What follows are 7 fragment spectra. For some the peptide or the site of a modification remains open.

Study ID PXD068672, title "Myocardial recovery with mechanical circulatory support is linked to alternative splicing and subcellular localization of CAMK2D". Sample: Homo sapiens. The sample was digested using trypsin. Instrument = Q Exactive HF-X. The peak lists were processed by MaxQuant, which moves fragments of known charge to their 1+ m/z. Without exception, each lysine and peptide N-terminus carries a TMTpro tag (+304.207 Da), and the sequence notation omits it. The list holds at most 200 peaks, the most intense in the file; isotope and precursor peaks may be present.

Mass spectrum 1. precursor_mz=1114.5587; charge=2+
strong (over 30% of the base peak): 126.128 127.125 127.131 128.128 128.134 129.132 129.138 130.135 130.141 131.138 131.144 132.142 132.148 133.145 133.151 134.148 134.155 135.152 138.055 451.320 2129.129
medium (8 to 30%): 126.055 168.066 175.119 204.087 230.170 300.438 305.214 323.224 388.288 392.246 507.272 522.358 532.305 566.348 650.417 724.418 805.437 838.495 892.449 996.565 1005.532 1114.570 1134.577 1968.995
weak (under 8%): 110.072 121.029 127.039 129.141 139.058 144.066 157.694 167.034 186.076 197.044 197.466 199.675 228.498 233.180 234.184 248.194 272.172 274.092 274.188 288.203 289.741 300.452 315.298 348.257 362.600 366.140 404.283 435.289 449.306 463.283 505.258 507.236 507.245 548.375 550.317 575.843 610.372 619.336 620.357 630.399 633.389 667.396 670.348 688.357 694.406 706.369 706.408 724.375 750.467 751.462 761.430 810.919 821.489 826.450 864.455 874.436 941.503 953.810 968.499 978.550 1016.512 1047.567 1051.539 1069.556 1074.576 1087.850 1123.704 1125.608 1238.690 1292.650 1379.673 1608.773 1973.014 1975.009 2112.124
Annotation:
  451.320 y1 +K
  522.358 y2 +A
  650.417 y3 +Q
  751.462 y4 +T
  838.495 y5 +S
  996.565 y7 +GT
  1125.608 y8 +E
  1238.690 y9 +L
  392.246 b1 +S
  463.283 b2 +A
  550.317 b3 +S
  633.389 y3-NH3
  978.550 y7-H2O
  532.305 b3-H2O
  619.336 b4-H3PO4
  706.369 b5-H3PO4
  892.449 b6-H3PO4
  1005.532 b7-H3PO4
  1134.577 b8-H3PO4
  1292.650 b10-H3PO4
  1379.673 b11-H3PO4
  1608.773 b13-H3PO4
  435.289 a2
  305.214 whole tag
  126.128 reporter ion
  127.125 reporter ion
  127.131 reporter ion
  128.128 reporter ion
  128.134 reporter ion
  129.132 reporter ion
  129.138 reporter ion
  129.141 reporter ion
  130.135 reporter ion
  130.141 reporter ion
  131.138 reporter ion
  131.144 reporter ion
  132.142 reporter ion
  132.148 reporter ion
  133.145 reporter ion
  133.151 reporter ion
  134.148 reporter ion
  134.155 reporter ion
  135.152 reporter ion
Plausible peptides:
#1 SASS(ph)SWLEGTSTQAK [possible, 55%]
#2 SASSS(ph)WLEGTSTQAK [unlikely, 35%]
The peaks do not settle the modification site.
Taxon: Homo sapiens

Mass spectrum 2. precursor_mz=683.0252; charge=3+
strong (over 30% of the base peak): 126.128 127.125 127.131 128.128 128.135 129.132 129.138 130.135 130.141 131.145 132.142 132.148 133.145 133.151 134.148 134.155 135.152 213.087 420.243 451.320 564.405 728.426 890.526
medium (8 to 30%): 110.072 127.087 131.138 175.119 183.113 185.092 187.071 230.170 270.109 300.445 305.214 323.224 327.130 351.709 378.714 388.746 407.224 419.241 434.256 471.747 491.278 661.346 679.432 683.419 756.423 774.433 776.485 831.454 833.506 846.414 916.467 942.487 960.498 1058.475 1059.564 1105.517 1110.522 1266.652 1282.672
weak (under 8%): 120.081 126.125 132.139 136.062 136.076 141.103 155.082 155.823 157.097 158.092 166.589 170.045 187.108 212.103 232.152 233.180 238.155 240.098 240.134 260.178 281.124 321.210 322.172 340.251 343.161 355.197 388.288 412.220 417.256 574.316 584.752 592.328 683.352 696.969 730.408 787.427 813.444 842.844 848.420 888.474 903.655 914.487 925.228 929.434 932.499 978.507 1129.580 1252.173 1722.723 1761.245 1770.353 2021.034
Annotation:
  451.320 y1 +K
  564.405 y2 +L
  679.432 y3 +D
  776.485 y4 +P
  388.746 y4++
  833.506 y5 +G
  417.256 y5++
  890.526 y6 +G
  434.256 b1 +E
  491.278 b2 +G
  592.328 b3 +T
  929.434 b6 +S(ph)LG
  1058.475 b7 +E
  574.316 b3-H2O
  661.346 b4-H3PO4
  774.433 b5-H3PO4
  831.454 b6-H3PO4
  960.498 b7-H3PO4
  1059.564 b8-H3PO4
  212.103 internal-GGP
  270.109 internal-GPD
  327.130 internal-GGPD
  343.161 internal-GEVG
  305.214 whole tag
  126.125 reporter ion
  126.128 reporter ion
  127.125 reporter ion
  127.131 reporter ion
  128.128 reporter ion
  128.135 reporter ion
  129.132 reporter ion
  129.138 reporter ion
  130.135 reporter ion
  130.141 reporter ion
  131.138 reporter ion
  131.145 reporter ion
  132.139 reporter ion
  132.142 reporter ion
  132.148 reporter ion
  133.145 reporter ion
  133.151 reporter ion
  134.148 reporter ion
  134.155 reporter ion
  135.152 reporter ion
Plausible peptides:
#1 EGTS(ph)LGEVGGPDLK [confident, 98%]
Calculated mass: 2046.0531 Da | Error: +0.3 ppm | Taxon: Homo sapiens

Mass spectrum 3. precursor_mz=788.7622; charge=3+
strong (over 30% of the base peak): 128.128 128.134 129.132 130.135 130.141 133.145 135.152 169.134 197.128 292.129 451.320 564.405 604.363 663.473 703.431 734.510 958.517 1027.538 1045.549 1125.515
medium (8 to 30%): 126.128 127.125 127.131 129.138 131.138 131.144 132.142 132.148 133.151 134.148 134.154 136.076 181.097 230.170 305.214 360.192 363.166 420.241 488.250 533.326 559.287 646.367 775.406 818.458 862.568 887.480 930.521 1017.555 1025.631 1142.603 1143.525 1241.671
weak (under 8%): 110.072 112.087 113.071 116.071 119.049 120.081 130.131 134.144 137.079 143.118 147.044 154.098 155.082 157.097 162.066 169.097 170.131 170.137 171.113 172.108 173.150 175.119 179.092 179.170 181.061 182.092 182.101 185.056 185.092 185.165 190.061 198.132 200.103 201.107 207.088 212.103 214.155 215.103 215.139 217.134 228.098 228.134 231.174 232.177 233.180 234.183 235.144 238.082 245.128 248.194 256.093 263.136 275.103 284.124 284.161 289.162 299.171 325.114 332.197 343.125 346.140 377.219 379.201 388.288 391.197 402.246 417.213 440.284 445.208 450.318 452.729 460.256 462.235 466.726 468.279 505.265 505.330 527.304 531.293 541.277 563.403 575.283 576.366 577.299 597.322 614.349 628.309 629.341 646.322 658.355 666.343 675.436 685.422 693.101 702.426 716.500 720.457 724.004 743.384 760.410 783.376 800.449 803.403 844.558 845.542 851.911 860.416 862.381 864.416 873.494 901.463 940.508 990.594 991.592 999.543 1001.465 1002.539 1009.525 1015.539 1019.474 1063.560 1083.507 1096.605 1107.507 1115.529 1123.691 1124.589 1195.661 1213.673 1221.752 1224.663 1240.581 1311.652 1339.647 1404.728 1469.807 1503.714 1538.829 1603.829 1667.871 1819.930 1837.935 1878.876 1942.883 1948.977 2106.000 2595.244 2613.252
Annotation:
  451.320 y1 +K
  564.405 y2 +I
  663.473 y3 +V
  734.510 y4 +A
  862.568 y5 +Q
  1025.631 y6 +Y
  1221.752 y8 +PV
  420.241 b1 +D
  533.326 b2 +L
  604.363 b3 +A
  703.431 b4 +V
  818.458 b5 +D
  1143.525 b8 +S(ph)AS
  1240.581 b9 +P
  1339.647 b10 +V
  716.500 y4-H2O
  845.542 y5-NH3
  685.422 b4-H2O
  800.449 b5-H2O
  887.480 b6-H3PO4
  958.517 b7-H3PO4
  1045.549 b8-H3PO4
  1125.515 b8-H2O
  1142.603 b9-H3PO4
  1241.671 b10-H3PO4
  1404.728 b11-H3PO4
  1603.829 b13-H3PO4
  505.330 a2
  576.366 a3
  675.436 a4
  1115.529 a8
  1311.652 a10
  143.118 internal-AV-CO
  157.097 internal-SP-CO
  169.134 internal-PV-CO
  171.113 internal-AV
  172.108 internal-QA-CO
  185.092 internal-SP
  197.128 internal-PV
  200.103 internal-QA
  215.103 internal-VD
  284.161 internal-SPV
  292.129 internal-YQ
  299.171 internal-QAV
  360.192 internal-PVY
  363.166 internal-YQA
  391.197 internal-VYQ
  462.235 internal-VYQA
  488.250 internal-PVYQ
  559.287 internal-PVYQA
  658.355 internal-PVYQAV
  136.076 imm Y
  305.214 whole tag
  126.128 reporter ion
  127.125 reporter ion
  127.131 reporter ion
  128.128 reporter ion
  128.134 reporter ion
  129.132 reporter ion
  129.138 reporter ion
  130.131 reporter ion
  130.135 reporter ion
  130.141 reporter ion
  131.138 reporter ion
  131.144 reporter ion
  132.142 reporter ion
  132.148 reporter ion
  133.145 reporter ion
  133.151 reporter ion
  134.144 reporter ion
  134.148 reporter ion
  134.154 reporter ion
  135.152 reporter ion
  137.079 imm Y isotope
  170.137 internal-PV-CO isotope
  198.132 internal-PV isotope
  201.107 internal-QA isotope
Plausible peptides:
#1 DLAVDS(ph)ASPVYQAVIK [confident, 98%]
Calculated mass: 2363.2635 Da | Error: +0.5 ppm | Taxon: Homo sapiens

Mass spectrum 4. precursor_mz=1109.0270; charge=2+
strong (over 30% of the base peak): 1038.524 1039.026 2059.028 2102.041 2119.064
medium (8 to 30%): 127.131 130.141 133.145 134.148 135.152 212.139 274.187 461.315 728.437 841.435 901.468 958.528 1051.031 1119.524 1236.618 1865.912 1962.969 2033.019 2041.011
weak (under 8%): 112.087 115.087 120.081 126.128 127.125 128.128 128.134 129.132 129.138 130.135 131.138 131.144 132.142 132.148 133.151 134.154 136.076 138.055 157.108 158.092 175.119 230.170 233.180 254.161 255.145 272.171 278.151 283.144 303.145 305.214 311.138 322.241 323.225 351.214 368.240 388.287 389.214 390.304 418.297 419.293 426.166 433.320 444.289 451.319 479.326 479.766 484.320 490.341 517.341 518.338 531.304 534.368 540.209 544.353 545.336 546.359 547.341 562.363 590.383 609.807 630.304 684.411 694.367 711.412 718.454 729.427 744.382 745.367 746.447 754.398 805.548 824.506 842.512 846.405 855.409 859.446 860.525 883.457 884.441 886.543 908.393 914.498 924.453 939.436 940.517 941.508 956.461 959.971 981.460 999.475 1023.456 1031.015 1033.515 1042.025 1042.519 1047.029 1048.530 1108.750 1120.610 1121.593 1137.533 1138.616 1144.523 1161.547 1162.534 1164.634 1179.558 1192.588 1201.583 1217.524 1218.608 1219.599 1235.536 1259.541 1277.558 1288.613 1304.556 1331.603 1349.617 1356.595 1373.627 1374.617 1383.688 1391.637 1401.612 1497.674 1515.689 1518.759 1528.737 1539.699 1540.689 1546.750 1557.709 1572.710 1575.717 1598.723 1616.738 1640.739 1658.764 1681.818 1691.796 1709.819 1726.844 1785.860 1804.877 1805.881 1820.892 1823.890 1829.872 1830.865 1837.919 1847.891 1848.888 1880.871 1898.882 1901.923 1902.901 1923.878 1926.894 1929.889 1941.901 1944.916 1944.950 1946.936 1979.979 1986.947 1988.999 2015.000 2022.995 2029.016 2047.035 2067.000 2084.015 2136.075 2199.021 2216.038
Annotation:
  175.119 y1 +R
  272.171 y2 +P
  754.398 y5 +YYR
  901.468 y6 +F
  1179.558 y8 +YD
  1391.637 y10 +PD
  461.315 b1 +R
  562.363 b2 +T
  157.108 y1-H2O
  158.092 y1-NH3
  254.161 y2-H2O
  255.145 y2-NH3
  884.441 y6-NH3
  999.475 y7-NH3
  1161.547 y8-H2O
  1162.534 y8-NH3
  1277.558 y9-NH3
  1373.627 y10-H2O
  1374.617 y10-NH3
  1557.709 y12-H3PO4
  1658.764 y13-H3PO4
  544.353 b2-H2O
  545.336 b2-NH3
  728.437 b4-H3PO4
  940.517 b6-H3PO4
  1218.608 b8-H3PO4
  609.807 b8-H3PO4++
  1528.737 b10-H3PO4
  1691.796 b11-H3PO4
  846.405 b11-H3PO4++
  1847.891 b12-H3PO4
  924.453 b12-H3PO4++
  1944.950 b13-H3PO4
  433.320 a1
  534.368 a2
  112.087 imm R-NH3
  120.081 imm F
  136.076 imm Y
  305.214 whole tag
  126.128 reporter ion
  127.125 reporter ion
  127.131 reporter ion
  128.128 reporter ion
  128.134 reporter ion
  129.132 reporter ion
  129.138 reporter ion
  130.135 reporter ion
  130.141 reporter ion
  131.138 reporter ion
  131.144 reporter ion
  132.142 reporter ion
  132.148 reporter ion
  133.145 reporter ion
  133.151 reporter ion
  134.148 reporter ion
  134.154 reporter ion
  135.152 reporter ion
  1848.888 b12-H3PO4 isotope
Plausible peptides:
#1 RTPS(ph)PDYDFYYRPR [confident, 99%]
Calculated mass: 2216.0377 Da | Error: +0.8 ppm | Taxon: Homo sapiens

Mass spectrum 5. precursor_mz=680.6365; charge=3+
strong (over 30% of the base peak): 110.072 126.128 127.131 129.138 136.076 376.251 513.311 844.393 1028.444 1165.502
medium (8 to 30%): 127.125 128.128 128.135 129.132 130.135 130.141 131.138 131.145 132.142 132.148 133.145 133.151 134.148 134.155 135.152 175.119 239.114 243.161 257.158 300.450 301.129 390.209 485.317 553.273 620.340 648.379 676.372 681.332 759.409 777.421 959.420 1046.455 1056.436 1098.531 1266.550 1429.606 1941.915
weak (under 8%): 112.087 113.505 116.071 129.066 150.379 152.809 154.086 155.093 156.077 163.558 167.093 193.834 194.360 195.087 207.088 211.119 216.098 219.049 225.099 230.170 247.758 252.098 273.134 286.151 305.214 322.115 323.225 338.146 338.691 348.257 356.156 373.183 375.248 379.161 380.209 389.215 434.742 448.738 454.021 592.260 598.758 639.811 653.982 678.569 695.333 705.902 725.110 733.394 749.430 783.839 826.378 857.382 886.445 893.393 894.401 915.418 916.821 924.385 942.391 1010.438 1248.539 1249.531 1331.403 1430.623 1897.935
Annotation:
  175.119 y1 +R
  390.209 y3 +SQ
  553.273 y4 +Y
  844.393 y6 +YQ
  959.420 y7 +D
  1046.455 y8 +S
  592.260 y9++ +H
  376.251 b1 +A
  513.311 b2 +H
  257.158 b2++
  676.372 b3 +Y
  338.691 b3++
  857.382 b4 +T(ph)
  598.758 b7++ +HSD
  286.151 y2-NH3
  373.183 y3-NH3
  826.378 y6-H2O
  942.391 y7-NH3
  1028.444 y8-H2O
  1165.502 y9-H2O
  1266.550 y10-H3PO4
  1429.606 y11-H3PO4
  783.839 y12-H3PO4++
  759.409 b4-H3PO4
  380.209 b4-H3PO4++
  448.738 b5-H3PO4++
  1098.531 b7-H3PO4
  695.333 b9-H3PO4++
  924.385 b12-H2O++
  348.257 a1
  485.317 a2
  648.379 a3
  207.088 internal-HS-H2O
  216.098 internal-SQ
  225.099 internal-HS
  273.134 internal-HY-CO
  301.129 internal-HY
  379.161 internal-QYS
  110.072 imm H
  112.087 imm R-NH3
  136.076 imm Y
  305.214 whole tag
  126.128 reporter ion
  127.125 reporter ion
  127.131 reporter ion
  128.128 reporter ion
  128.135 reporter ion
  129.132 reporter ion
  129.138 reporter ion
  130.135 reporter ion
  130.141 reporter ion
  131.138 reporter ion
  131.145 reporter ion
  132.142 reporter ion
  132.148 reporter ion
  133.145 reporter ion
  133.151 reporter ion
  134.148 reporter ion
  134.155 reporter ion
  135.152 reporter ion
Plausible peptides:
#1 AHYT(ph)HSDYQYSQR [probable, 90%]
#2 AHYTHS(ph)DYQYSQR [unlikely, 10%]
The peaks do not settle the modification site.
Calculated mass: 2038.8859 Da | Error: +0.9 ppm | Taxon: Homo sapiens

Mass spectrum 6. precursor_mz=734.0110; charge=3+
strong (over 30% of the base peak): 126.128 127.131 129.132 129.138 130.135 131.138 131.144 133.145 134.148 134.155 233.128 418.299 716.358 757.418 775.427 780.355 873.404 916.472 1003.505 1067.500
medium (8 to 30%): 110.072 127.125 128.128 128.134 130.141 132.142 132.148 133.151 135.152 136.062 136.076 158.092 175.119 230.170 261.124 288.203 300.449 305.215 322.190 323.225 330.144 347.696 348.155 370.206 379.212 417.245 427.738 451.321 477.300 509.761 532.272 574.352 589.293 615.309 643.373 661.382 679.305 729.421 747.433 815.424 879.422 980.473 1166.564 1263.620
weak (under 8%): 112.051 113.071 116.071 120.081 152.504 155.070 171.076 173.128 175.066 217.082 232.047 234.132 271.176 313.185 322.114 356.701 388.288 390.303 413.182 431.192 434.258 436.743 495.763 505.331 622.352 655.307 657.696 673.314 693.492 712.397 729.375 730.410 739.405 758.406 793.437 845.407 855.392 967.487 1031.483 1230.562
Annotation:
  175.119 y1 +R
  288.203 y2 +L
  417.245 y3 +E
  532.272 y4 +D
  679.305 y5 +M(ox)
  780.355 y6 +T
  879.422 y7 +V
  980.473 y8 +T
  1067.500 y9 +S
  1230.562 y10 +Y
  418.299 b1 +I
  505.331 b2 +S
  873.404 b5 +S(ph)SN
  158.092 y1-NH3
  271.176 y2-NH3
  615.309 y5-CH4SO
  716.358 y6-CH4SO
  815.424 y7-CH4SO
  916.472 y8-CH4SO
  1003.505 y9-CH4SO
  1166.564 y10-CH4SO
  1263.620 y11-CH4SO
  655.307 y11-H2O++
  574.352 b3-H3PO4
  661.382 b4-H3PO4
  775.427 b5-H3PO4
  855.392 b5-H2O
  390.303 a1
  845.407 a5
  330.144 internal-PYS-H2O
  348.155 internal-PYS
  136.076 imm Y
  305.215 whole tag
  126.128 reporter ion
  127.125 reporter ion
  127.131 reporter ion
  128.128 reporter ion
  128.134 reporter ion
  129.132 reporter ion
  129.138 reporter ion
  130.135 reporter ion
  130.141 reporter ion
  131.138 reporter ion
  131.144 reporter ion
  132.142 reporter ion
  132.148 reporter ion
  133.145 reporter ion
  133.151 reporter ion
  134.148 reporter ion
  134.155 reporter ion
  135.152 reporter ion
Plausible peptides:
#1 ISS(ph)SNPYSTVTM(ox)DELR [probable, 85%]
#2 ISSS(ph)NPYSTVTM(ox)DELR [unlikely, 10%]
The peaks do not settle the modification site.
Calculated mass: 2199.0091 Da | Error: +0.9 ppm | Taxon: Homo sapiens

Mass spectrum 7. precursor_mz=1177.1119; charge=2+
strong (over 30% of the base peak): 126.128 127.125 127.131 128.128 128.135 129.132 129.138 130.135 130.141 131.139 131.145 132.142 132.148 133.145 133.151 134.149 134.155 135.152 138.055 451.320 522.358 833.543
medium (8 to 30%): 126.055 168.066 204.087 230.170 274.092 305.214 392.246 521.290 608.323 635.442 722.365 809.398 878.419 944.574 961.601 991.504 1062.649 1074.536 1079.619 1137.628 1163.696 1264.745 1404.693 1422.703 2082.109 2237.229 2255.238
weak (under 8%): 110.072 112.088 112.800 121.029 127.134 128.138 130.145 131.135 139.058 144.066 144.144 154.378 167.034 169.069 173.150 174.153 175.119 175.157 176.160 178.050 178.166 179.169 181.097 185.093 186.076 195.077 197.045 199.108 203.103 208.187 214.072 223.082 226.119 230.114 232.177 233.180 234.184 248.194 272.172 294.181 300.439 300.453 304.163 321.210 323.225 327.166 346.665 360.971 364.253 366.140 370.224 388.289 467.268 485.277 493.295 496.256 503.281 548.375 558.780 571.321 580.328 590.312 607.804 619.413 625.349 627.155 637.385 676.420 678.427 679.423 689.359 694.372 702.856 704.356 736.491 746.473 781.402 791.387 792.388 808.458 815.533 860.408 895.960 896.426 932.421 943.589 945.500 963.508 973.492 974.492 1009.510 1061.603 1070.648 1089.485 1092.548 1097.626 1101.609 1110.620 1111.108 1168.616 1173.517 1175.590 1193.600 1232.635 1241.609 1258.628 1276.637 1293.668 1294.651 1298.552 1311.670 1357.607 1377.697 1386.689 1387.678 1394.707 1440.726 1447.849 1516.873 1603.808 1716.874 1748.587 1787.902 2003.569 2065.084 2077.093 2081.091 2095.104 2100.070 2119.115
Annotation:
  451.320 y1 +K
  522.358 y2 +A
  635.442 y3 +I
  736.491 y4 +T
  833.543 y5 +P
  961.601 y6 +Q
  1062.649 y7 +T
  1163.696 y8 +T
  1264.745 y9 +T
  392.246 b1 +S
  521.290 b2 +E
  608.323 b3 +S
  722.365 b4 +N
  809.398 b5 +S
  1089.485 b7 +S(ph)I
  815.533 y5-H2O
  943.589 y6-H2O
  944.574 y6-NH3
  503.281 b2-H2O
  590.312 b3-H2O
  704.356 b4-H2O
  791.387 b5-H2O
  878.419 b6-H3PO4
  991.504 b7-H3PO4
  1092.548 b8-H3PO4
  1193.600 b9-H3PO4
  1294.651 b10-H3PO4
  1422.703 b11-H3PO4
  364.253 a1
  493.295 a2
  580.328 a3
  694.372 a4
  781.402 a5
  181.097 internal-PT-H2O
  185.093 internal-TT-H2O
  199.108 internal-PT
  203.103 internal-TT
  226.119 internal-QP
  230.114 internal-TQ
  327.166 internal-TQP
  305.214 whole tag
  126.128 reporter ion
  127.125 reporter ion
  127.131 reporter ion
  127.134 reporter ion
  128.128 reporter ion
  128.135 reporter ion
  128.138 reporter ion
  129.132 reporter ion
  129.138 reporter ion
  130.135 reporter ion
  130.141 reporter ion
  130.145 reporter ion
  131.135 reporter ion
  131.139 reporter ion
  131.145 reporter ion
  132.142 reporter ion
  132.148 reporter ion
  133.145 reporter ion
  133.151 reporter ion
  134.149 reporter ion
  134.155 reporter ion
  135.152 reporter ion
Plausible peptides:
#1 SESNSS(ph)ITTTQPTIAK [probable, 95%]
Calculated mass: 2352.2071 Da | Error: +0.9 ppm | Taxon: Homo sapiens